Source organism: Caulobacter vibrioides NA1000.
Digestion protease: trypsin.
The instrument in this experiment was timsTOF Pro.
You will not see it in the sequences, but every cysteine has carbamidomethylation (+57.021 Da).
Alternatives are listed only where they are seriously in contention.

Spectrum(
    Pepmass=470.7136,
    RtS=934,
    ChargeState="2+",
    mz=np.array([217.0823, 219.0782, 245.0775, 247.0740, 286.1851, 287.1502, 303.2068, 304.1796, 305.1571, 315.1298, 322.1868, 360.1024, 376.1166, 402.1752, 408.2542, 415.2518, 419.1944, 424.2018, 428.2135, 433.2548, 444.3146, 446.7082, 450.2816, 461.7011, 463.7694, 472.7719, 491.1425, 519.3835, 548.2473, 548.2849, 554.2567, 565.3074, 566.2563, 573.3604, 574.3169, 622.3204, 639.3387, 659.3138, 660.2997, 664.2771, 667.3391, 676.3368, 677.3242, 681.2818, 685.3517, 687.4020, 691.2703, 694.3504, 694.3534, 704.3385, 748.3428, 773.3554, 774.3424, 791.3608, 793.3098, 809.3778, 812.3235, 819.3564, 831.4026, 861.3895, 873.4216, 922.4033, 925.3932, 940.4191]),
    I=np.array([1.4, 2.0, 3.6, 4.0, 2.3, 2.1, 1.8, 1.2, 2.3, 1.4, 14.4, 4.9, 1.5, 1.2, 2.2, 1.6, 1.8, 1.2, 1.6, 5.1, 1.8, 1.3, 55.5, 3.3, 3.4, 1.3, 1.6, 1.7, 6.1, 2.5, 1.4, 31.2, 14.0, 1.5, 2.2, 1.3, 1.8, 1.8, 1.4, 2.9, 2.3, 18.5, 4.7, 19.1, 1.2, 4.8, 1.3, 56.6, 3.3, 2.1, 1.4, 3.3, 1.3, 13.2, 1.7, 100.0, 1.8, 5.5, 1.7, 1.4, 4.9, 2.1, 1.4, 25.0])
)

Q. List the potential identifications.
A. MDEDFRK, probability 0.99

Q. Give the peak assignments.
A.
* 809.3778 = y6+
* 694.3504 = y5+
* 450.2816 = y3+
* 565.3074 = y4+
* 940.4191 = precursor+
* 676.3368 = y5-H2O+
* 791.3608 = y6-H2O+
* 548.2473 = int(EDFR)
* 433.2548 = y3-NH3+
* 360.1024 = int(DED)
* 677.3242 = y5-NH3+
* 247.0740 = b2+
* 245.0775 = int(DE)
* 548.2849 = y4-NH3+
* 286.1851 = y2-NH3+
* 219.0782 = a2+
* 491.1425 = b4+
* 376.1166 = b3+
* 217.0823 = int(DE-CO)

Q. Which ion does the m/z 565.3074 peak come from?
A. At m/z 565.3074 the ion is y4+, which denotes the last 4 residues (DFRK), charge 1+.